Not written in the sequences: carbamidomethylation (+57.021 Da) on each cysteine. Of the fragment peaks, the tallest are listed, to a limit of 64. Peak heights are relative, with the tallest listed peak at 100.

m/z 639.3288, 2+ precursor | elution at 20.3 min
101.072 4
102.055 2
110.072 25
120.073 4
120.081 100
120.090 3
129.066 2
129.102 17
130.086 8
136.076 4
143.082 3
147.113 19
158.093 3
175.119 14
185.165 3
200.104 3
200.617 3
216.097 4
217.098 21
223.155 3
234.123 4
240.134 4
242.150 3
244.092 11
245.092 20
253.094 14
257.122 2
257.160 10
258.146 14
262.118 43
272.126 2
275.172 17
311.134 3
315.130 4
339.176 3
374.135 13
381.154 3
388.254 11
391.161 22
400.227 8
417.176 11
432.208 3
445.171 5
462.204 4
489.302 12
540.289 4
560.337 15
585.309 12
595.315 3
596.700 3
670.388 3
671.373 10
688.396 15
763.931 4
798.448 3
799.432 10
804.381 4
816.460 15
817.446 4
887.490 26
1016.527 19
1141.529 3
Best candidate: FNEAQQATIQK [99%]
Modifications: none
Elemental formula: C55H88N16O19
Calculated monoisotopic mass: 1276.6412 Da
Explained intensity: 73%
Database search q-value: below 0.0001
Taxon: Myxococcus xanthus
Residues whose order the peaks leave open: F1-N2
Fragment matches:
101.072 4 Imm-Q
102.055 2 Imm-E
110.072 25 none
120.073 4 none
120.081 100 Imm-F
120.090 3 none
129.066 2 none
129.102 17 y1-H2O+
130.086 8 y1-NH3+
136.076 4 none
143.082 3 none
147.113 19 y1+
158.093 3 none
175.119 14 none
185.165 3 none
200.104 3 AQ internal
200.617 3 none
216.097 4 NE-CO internal
217.098 21 none
223.155 3 none
234.123 4 a2+
240.134 4 none
242.150 3 IQ internal
244.092 11 NE internal
245.092 20 b2-NH3+
253.094 14 none
257.122 2 QQ internal
257.160 10 y2-H2O+
258.146 14 y2-NH3+
262.118 43 b2+
272.126 2 none
275.172 17 y2+
311.134 3 none
315.130 4 NEA internal
339.176 3 none
374.135 13 b3-NH3+
381.154 3 none
388.254 11 y3+
391.161 22 b3+
400.227 8 none
417.176 11 none
432.208 3 none
445.171 5 b4-NH3+
462.204 4 b4+
489.302 12 y4+
540.289 4 none
560.337 15 y5+
585.309 12 none
595.315 3 none
596.700 3 none
670.388 3 y6-H2O+
671.373 10 y6-NH3+
688.396 15 y6+
763.931 4 none
798.448 3 y7-H2O+
799.432 10 y7-NH3+
804.381 4 none
816.460 15 y7+
817.446 4 none
887.490 26 y8+
1016.527 19 y9+
1141.529 3 none

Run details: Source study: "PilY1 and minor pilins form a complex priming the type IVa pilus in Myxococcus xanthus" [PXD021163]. The specimen is from Myxococcus xanthus DK 1622. The sample: strain: DK1622 derivative. Digest: trypsin. Instrument for these spectra: Q Exactive.